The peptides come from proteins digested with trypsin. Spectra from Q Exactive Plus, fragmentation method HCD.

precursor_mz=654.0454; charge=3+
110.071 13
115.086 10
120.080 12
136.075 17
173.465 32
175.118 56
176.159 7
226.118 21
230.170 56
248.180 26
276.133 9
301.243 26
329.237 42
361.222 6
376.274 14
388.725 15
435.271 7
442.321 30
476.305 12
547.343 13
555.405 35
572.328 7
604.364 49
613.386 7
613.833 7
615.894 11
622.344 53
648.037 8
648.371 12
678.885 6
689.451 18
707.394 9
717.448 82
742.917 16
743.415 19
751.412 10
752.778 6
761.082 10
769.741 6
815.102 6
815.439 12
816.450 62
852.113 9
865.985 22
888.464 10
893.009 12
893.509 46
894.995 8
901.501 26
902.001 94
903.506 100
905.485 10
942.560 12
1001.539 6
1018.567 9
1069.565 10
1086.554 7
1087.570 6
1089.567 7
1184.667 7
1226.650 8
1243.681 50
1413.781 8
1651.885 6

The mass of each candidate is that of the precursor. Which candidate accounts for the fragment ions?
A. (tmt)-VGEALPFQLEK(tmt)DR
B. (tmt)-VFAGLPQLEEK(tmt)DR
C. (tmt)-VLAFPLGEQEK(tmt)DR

Best fit: B

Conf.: firm
What each peak is: F immonium at 120.080 | y1 at 175.118 | internal PQ at 226.118 | tag ion at 230.170 | internal FAG at 276.133 | a1 at 301.243 | b1 at 329.237 | y4^2 at 388.725 | b2 at 476.305 | b3 at 547.343 | b4 at 604.364 | y8-NH3^2 at 613.833 | y8^2 at 622.344 | precursor-H2O^3 at 648.037 | precursor-NH3^3 at 648.371 | y9^2 at 678.885 | a5 at 689.451 | y10^2 at 707.394 | b5 at 717.448 | y11^2 at 742.917 | y11^2 iso1 at 743.415 | y12^2 at 816.450 | y5-NH3 at 888.464 | b12^2 at 893.509 | y5 at 905.485 | b7 at 942.560 | y6-NH3 at 1001.539 | y6 at 1018.567 | y8-NH3 at 1226.650 | y8 at 1243.681 | y10 at 1413.781